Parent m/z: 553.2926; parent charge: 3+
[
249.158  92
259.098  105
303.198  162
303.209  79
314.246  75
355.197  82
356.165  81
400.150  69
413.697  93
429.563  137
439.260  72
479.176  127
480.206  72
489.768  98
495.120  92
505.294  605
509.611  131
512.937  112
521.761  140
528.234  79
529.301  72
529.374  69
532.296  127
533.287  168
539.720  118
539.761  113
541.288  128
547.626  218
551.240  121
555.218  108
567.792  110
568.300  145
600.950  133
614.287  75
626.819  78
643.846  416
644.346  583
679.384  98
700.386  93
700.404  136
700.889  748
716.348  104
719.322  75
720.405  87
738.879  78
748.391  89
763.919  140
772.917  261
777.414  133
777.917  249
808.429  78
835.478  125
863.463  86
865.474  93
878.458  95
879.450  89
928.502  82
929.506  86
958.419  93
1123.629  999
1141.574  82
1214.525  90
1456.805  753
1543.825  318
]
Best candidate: NSGLYNPIRNPEGVK
Estimated probability: 99%
Precursor mass error: -1.4 ppm
Intensity explained: 40%
Cleavages seen: 8 of 14
Measured neutral mass: 1656.856 Da
Explained peaks: 303.198 = y3, 505.294 = y9++, 529.301 = y5, 547.626 = p-NH3+++, 643.846 = y11++, 644.346 = y11++ iso1, 700.386 = y12++, 1123.629 = y10, 1456.805 = y13, 1543.825 = y14

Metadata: Species sampled: Flavobacterium johnsoniae. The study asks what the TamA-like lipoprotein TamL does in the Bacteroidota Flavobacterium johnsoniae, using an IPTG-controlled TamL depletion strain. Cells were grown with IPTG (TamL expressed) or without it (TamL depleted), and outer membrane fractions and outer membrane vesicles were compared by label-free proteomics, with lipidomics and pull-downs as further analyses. Conditions of this sample: medium: CYE medium. Proteolysis: trypsin. Measured on timsTOF Pro.